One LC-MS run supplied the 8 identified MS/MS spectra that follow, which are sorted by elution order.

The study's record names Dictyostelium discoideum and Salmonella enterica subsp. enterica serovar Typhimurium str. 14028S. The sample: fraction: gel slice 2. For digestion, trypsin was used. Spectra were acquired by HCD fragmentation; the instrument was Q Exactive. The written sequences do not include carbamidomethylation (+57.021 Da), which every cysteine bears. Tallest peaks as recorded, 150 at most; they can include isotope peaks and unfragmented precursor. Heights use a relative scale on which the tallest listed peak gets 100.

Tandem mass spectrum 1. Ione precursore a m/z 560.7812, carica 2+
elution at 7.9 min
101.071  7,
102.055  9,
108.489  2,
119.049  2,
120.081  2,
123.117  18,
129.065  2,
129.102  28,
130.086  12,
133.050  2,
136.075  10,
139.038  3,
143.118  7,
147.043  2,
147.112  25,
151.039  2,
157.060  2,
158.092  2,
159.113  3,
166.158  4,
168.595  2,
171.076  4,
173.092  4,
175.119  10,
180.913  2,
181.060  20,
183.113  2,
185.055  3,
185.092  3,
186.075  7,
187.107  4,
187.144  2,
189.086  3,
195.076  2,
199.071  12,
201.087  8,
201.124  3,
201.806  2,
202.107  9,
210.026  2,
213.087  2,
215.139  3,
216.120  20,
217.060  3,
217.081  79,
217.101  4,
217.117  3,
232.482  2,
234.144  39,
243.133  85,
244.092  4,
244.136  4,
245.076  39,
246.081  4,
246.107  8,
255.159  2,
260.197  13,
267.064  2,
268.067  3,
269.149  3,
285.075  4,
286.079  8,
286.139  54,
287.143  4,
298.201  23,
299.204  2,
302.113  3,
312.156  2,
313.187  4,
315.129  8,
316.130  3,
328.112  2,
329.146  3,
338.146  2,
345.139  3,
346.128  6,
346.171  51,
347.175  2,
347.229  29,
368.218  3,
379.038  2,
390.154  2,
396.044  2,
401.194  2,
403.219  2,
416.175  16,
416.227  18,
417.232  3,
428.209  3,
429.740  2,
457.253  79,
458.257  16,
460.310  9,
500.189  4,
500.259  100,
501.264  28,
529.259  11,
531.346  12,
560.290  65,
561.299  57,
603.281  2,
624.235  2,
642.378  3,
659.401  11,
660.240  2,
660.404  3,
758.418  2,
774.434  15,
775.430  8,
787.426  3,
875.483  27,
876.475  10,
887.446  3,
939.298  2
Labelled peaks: 147.112 [y1 +K], 234.144 [y2 +S], 347.229 [y3 +I], 460.310 [y4 +I], 531.346 [y5 +A], 659.401 [y6 +Q], 774.434 [y7 +D], 875.483 [y8 +T], 245.076 [b2 +DE], 346.128 [b3 +T], 660.240 [b6 +DQA], 129.102 [y1-H2O], 130.086 [y1-NH3], 217.117 [y2-NH3], 642.378 [y6-NH3], 328.112 [b3-H2O], 217.081 [a2], 313.187 [int(QAI)], 315.129 [int(DQA)], 345.139 [int(TDQ)], 416.175 [int(TDQA)], 101.071 [Q immonium], 102.055 [E immonium], 246.081 [b2 isotope], 316.130 [int(DQA) isotope], 660.404 [y6 isotope]
Proposed sequence: DETDQAIISK via the M+1 peak
Est. probability: 99%
Mods: none | Elemental formula: C46H78N12O20 | Share of listed intensity explained: 30% | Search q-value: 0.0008 | Taxon: Dictyostelium discoideum | Observed mass: 1119.548 Da (M+1 peak) | Stretches of unproven order: D1-E2

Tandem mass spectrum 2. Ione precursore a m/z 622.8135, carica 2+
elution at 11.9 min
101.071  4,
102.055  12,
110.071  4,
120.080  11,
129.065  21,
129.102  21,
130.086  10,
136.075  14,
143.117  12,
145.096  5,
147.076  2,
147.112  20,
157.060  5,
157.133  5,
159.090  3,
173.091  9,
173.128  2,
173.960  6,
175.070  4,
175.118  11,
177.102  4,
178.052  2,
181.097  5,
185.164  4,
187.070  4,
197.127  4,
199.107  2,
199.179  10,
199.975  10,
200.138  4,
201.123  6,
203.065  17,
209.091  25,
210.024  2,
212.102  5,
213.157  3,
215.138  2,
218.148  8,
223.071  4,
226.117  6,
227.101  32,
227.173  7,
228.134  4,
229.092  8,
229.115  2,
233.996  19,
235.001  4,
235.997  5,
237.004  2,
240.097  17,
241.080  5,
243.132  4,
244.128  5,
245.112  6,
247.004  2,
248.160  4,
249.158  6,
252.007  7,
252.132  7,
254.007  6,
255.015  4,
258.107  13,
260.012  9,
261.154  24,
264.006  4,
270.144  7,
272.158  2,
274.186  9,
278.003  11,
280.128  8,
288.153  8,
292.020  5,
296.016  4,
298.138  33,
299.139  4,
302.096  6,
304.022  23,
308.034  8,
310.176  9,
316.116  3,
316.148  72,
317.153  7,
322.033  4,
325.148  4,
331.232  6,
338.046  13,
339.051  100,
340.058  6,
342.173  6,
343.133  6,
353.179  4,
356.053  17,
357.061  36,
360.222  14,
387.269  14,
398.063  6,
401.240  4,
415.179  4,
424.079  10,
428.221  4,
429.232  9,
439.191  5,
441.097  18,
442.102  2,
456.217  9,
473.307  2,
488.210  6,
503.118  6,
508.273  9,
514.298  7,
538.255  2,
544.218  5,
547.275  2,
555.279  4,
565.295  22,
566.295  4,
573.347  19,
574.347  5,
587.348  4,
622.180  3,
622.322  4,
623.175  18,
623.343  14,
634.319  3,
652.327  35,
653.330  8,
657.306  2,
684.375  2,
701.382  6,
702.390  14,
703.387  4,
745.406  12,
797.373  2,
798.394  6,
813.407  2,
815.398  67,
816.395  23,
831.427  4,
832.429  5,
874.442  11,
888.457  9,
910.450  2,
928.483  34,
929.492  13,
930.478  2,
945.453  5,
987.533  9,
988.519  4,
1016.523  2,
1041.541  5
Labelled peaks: 147.112 [y1 +K], 310.176 [y2 +Y], 508.273 [y4 +PT], 565.295 [y5 +G], 652.327 [y6 +S], 203.065 [b2 +SD], 316.148 [b3 +I], 429.232 [b4 +L], 129.102 [y1-H2O], 130.086 [y1-NH3], 634.319 [y6-H2O], 797.373 [y7-H2O], 298.138 [b3-H2O], 175.070 [a2], 288.153 [a3], 401.240 [a4], 136.075 [Y immonium], 299.139 [b3-H2O isotope], 317.153 [b3 isotope], 566.295 [y5 isotope], 653.330 [y6 isotope]
Proposed sequence: SDILYSGPTYK via the M+1 peak
Est. probability: 99%
Mods: none | Elemental formula: C57H86N12O19 | Share of listed intensity explained: 21% | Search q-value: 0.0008 | Taxon: Dictyostelium discoideum | Observed mass: 1243.612 Da (M+1 peak) | Stretches of unproven order: S1-D2, P8-T9

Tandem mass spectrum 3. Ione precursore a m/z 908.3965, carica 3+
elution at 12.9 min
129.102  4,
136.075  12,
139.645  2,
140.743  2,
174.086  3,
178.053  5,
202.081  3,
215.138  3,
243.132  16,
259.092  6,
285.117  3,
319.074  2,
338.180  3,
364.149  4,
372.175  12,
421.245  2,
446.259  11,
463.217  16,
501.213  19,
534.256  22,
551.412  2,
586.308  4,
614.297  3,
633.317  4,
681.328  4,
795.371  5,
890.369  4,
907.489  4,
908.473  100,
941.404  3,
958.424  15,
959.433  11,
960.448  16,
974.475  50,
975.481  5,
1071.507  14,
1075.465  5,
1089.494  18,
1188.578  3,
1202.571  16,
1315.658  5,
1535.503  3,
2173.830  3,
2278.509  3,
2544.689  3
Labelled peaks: 338.180 [y2 +YR], 681.328 [y5 +TNQ], 795.371 [y6 +N], 958.424 [y7 +Y], 1071.507 [y8 +I], 202.081 [b2 +NS], 941.404 [y7-NH3], 285.117 [b3-H2O], 174.086 [a2], 136.075 [Y immonium], 959.433 [y7 isotope]
Proposed sequence: NSTNQSDFHDNEYVIYNTNQYR via the M+1 peak
Est. probability: 85%
Alternatives: other (15%)
Mods: none | Elemental formula: C116H164N34O43 | Share of listed intensity explained: 17% | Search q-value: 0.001 | Taxon: Dictyostelium discoideum | Observed mass: 2722.168 Da (M+1 peak) | Stretches of unproven order: N1-S2, T3-V14, T18-Q20, Y21-R22

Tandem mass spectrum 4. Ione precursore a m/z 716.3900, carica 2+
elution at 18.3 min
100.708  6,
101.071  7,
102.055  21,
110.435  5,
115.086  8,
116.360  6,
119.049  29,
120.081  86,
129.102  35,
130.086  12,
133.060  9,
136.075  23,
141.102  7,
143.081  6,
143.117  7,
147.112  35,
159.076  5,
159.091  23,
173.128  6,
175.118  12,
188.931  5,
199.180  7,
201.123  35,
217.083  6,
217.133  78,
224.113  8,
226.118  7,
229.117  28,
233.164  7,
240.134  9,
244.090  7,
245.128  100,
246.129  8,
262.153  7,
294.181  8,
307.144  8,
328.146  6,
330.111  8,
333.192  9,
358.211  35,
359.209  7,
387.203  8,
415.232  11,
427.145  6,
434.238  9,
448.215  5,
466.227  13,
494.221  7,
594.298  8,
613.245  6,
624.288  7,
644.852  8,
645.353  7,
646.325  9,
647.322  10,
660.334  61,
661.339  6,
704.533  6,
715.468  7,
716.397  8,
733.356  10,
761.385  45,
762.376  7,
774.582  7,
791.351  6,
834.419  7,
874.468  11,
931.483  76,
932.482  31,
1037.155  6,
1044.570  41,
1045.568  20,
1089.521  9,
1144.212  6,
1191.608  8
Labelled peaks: 147.112 [y1 +K], 333.192 [y2 +W], 434.238 [y3 +T], 660.334 [y5 +PE], 761.385 [y6 +T], 874.468 [y7 +I], 931.483 [y8 +G], 1044.570 [y9 +L], 644.852 [y11²⁺ +PF], 143.081 [b2 +AA], 240.134 [b3 +P], 387.203 [b4 +F], 129.102 [y1-H2O], 130.086 [y1-NH3], 115.086 [a2], 359.209 [a4], 358.211 [int(PFL)], 415.232 [int(PFLG)], 102.055 [E immonium], 120.081 [F immonium], 159.091 [W immonium], 645.353 [y11²⁺ isotope], 661.339 [y5 isotope], 932.482 [y8 isotope], 1045.568 [y9 isotope]
Proposed sequence: AAPFLGITPETWK via the M+1 peak
Est. probability: 99%
Mods: none | Elemental formula: C69H103N15O18 | Share of listed intensity explained: 50% | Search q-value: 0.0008 | Taxon: Dictyostelium discoideum | Observed mass: 1430.765 Da (M+1 peak) | Stretches of unproven order: P9-E10

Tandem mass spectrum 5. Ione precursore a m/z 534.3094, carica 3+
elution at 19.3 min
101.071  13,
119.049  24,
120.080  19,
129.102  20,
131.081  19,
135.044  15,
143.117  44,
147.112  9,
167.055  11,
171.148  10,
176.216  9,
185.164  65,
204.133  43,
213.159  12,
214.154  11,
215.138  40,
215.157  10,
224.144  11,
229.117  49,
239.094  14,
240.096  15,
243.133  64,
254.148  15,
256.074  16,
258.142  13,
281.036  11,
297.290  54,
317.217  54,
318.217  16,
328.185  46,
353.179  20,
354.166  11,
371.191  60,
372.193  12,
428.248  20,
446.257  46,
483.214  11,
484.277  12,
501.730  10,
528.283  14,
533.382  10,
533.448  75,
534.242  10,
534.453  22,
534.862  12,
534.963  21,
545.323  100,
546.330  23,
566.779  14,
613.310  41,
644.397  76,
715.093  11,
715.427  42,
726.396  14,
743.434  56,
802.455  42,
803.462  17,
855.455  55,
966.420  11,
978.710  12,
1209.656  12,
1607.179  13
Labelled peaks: 147.112 [y1 +K], 204.133 [y2 +G], 317.217 [y3 +L], 446.257 [y4 +E], 545.323 [y5 +V], 644.397 [y6 +V], 715.427 [y7 +A], 802.455 [y8 +S], 243.133 [b2 +IE], 371.191 [b3 +Q], 484.277 [b4 +L], 613.310 [b5 +E], 726.396 [b6 +L], 129.102 [y1-H2O], 428.248 [y4-H2O], 353.179 [b3-H2O], 354.166 [b3-NH3], 215.138 [a2], 229.117 [int(VE)], 258.142 [int(SAV)], 328.185 [int(VVE)], 101.071 [Q immonium], 318.217 [y3 isotope], 372.193 [b3 isotope], 546.330 [y5 isotope], 803.462 [y8 isotope]
Proposed sequence: IEQLELASAVVELGK via the M+2 peak
Est. probability: 99%
Mods: none | Elemental formula: C71H123N17O24 | Share of listed intensity explained: 55% | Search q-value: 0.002 | Taxon: Dictyostelium discoideum | Observed mass: 1599.906 Da (M+2 peak) | Stretches of unproven order: I1-E2

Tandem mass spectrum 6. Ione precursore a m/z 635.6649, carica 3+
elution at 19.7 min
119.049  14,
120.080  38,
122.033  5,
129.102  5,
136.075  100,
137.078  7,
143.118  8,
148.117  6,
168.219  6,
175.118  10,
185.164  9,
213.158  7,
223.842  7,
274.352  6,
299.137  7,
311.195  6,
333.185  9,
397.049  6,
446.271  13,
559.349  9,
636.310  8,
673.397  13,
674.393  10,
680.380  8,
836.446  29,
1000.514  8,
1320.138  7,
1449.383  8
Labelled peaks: 175.118 [y1 +R], 333.185 [y3 +AS], 446.271 [y4 +I], 559.349 [y5 +L], 673.397 [y6 +N], 836.446 [y7 +Y], 213.158 [b2 +IV], 185.164 [a2], 120.080 [F immonium], 136.075 [Y immonium], 137.078 [Y immonium isotope]
Proposed sequence: IVFCTGQVYYNLIASR via the M+1 peak
Est. probability: 90%
Mods: only the fixed ones | Elemental formula: C87H134N22O24S | Share of listed intensity explained: 66% | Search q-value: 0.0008 | Taxon: Dictyostelium discoideum | Observed mass: 1903.973 Da (M+1 peak) | Stretches of unproven order: I1-V2, F3-Y9, A14-S15

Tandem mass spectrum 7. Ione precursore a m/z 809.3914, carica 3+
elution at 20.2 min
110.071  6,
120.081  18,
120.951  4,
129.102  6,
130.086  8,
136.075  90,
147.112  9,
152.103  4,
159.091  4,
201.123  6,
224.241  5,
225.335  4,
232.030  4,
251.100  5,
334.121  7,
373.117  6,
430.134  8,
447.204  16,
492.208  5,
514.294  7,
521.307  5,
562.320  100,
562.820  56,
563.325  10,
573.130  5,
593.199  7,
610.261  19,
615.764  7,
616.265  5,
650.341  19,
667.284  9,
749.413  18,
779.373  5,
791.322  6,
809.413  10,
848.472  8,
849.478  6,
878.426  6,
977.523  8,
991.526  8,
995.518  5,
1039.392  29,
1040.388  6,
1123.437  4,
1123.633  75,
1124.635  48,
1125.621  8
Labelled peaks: 147.112 [y1 +K], 1123.633 [y10], 562.320 [y10²⁺], 334.121 [b2 +WM(+15.99)], 447.204 [b3 +I], 610.261 [b4 +Y], 667.284 [b5 +G], 1039.392 [b8 +PCD], 129.102 [y1-H2O], 130.086 [y1-NH3], 373.117 [int(PCD)], 430.134 [int(GPCD)], 521.307 [int(PPVQV)], 136.075 [Y immonium], 159.091 [W immonium], 562.820 [y10²⁺ isotope], 563.325 [y10²⁺ 2nd isotope], 1040.388 [b8 isotope], 1124.635 [y10 isotope]
Proposed sequence: WM(+15.99)IYGPCDYVPPVQVEVVEK via the M+2 peak
Est. probability: 85%
Alternatives: other (15%)
Mods: oxidation on M2 | Elemental formula: C112H166N24O32S2 | Share of listed intensity explained: 71% | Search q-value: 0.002 | Taxon: Dictyostelium discoideum | Observed mass: 2425.152 Da (M+2 peak) | Stretches of unproven order: W1-M2, P6-D8, Y9-V10, P11-E19

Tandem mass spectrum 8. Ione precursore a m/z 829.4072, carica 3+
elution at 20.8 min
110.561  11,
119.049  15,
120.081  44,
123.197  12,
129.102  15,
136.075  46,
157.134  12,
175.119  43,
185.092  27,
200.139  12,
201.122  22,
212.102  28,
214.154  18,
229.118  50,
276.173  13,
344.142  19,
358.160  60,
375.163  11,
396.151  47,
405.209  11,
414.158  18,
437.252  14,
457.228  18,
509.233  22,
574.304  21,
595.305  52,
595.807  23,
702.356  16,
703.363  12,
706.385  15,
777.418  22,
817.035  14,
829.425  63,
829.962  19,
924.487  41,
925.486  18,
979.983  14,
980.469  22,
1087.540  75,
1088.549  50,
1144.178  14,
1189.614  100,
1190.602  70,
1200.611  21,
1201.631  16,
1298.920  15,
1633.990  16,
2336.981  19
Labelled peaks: 175.119 [y1 +R], 437.252 [y3 +YV], 574.304 [y4 +H], 702.356 [y5 +Q], 1189.614 [y9], 595.305 [y9²⁺], 979.983 [y16²⁺], 414.158 [b4], 396.151 [b4-H2O], 509.233 [b5-H2O], 185.092 [a2], 375.163 [int(PNY)], 405.209 [int(YLQ)], 136.075 [Y immonium], 595.807 [y9²⁺ isotope], 703.363 [y5 isotope]
Proposed sequence: DPNSLANLDQDLPNYLQHYVR via the M+1 peak
Est. probability: 85%
Alternatives: other (15%)
Mods: none | Elemental formula: C109H165N31O36 | Share of listed intensity explained: 36% | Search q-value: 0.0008 | Taxon: Dictyostelium discoideum | Observed mass: 2485.200 Da (M+1 peak) | Stretches of unproven order: D1-S4, A6-L12, P13-L16, Y19-V20